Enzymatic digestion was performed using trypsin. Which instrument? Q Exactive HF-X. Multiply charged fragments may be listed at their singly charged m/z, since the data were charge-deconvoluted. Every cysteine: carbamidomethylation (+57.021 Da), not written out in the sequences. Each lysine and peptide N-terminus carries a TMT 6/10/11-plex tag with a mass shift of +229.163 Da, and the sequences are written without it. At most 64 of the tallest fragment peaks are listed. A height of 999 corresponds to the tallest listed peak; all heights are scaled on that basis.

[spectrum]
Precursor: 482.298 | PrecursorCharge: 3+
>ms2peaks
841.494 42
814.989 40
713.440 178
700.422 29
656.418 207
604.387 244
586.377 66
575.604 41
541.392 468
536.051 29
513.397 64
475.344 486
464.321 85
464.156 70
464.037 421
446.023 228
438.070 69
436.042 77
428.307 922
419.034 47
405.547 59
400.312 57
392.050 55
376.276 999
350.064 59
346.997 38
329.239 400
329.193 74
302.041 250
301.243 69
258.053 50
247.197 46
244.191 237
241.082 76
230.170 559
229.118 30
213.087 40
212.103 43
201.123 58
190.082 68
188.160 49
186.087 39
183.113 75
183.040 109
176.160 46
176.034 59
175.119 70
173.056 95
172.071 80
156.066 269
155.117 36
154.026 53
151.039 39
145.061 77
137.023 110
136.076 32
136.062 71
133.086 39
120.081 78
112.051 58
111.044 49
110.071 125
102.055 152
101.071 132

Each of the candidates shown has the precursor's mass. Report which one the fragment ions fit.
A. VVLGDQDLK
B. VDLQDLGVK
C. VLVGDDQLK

Best fit: A
Matched b and y ions stand at 7 for A, 3 for B and 4 for C.

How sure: very likely
Peak labels:
mz,ion
376.28,y1
604.39,y3
329.24,b1
428.31,b2
541.39,b3
713.44,b5
841.49,b6
586.38,y3-18
301.24,a1
400.31,a2
513.40,a3
101.07,immonium Q
230.17,intact tag